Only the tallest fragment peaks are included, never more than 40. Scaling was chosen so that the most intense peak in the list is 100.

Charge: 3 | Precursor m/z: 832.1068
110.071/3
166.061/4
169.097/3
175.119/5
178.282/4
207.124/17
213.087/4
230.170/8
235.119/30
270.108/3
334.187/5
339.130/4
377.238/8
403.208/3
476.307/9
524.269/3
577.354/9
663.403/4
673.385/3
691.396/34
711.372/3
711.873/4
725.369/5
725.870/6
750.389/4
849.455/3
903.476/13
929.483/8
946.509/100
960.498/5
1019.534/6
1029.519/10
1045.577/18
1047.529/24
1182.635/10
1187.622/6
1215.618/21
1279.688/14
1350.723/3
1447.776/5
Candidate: [TMT6plex]-FVTNPDGSPAPHVPVGIQNYR (0.99)
Modifications: a TMT 6/10/11-plex tag on the N-terminus | Theoretical neutral mass: 2493.2967 Da | Error: +0.7 ppm | Share of listed intensity explained: 95% | Bond coverage: 15 of 20 | From protein: Complement C3 (C3, A0A8C0NYP3) | Neutral mass: 2493.299 Da | Residues the ladder does not order: P5-D6, G16-Y20
Peak assignments: 110.071 is imm H, 169.097 is internal PA, 175.119 is y1, 207.124 is internal PH-CO, 213.087 is internal PD, 230.170 is tag ion, 235.119 is internal PH, 270.108 is internal PDG, 334.187 is internal PHV, 377.238 is b1, 403.208 is internal PAPH, 476.307 is b2, 577.354 is b3, 663.403 is a4, 673.385 is b4-H2O, 691.396 is b4, 725.369 is b12²⁺, 725.870 is b12²⁺ 13C, 750.389 is y6, 849.455 is y7, 903.476 is b6, 929.483 is y8-NH3, 946.509 is y8, 960.498 is b7, 1019.534 is a8, 1029.519 is b8-H2O, 1045.577 is y9, 1047.529 is b8, 1182.635 is y10, 1187.622 is a10, 1215.618 is b10, 1279.688 is y11, 1350.723 is y12, 1447.776 is y13

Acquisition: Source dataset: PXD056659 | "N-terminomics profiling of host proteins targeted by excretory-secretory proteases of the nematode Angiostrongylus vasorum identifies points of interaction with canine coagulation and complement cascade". Species listed for the study: Canis lupus familiaris and Angiostrongylus vasorum. The sample: material: plasma (citrate); health: healthy; tmt channels: Angiostrongylus vasorum ESP-treated and PBS control, 5 dogs each; extract: post-polymer N-terminal peptides (TAILS). Proteins were subjected to digestion with trypsin. MS/MS on Orbitrap Fusion Lumos, fragmentation by HCD.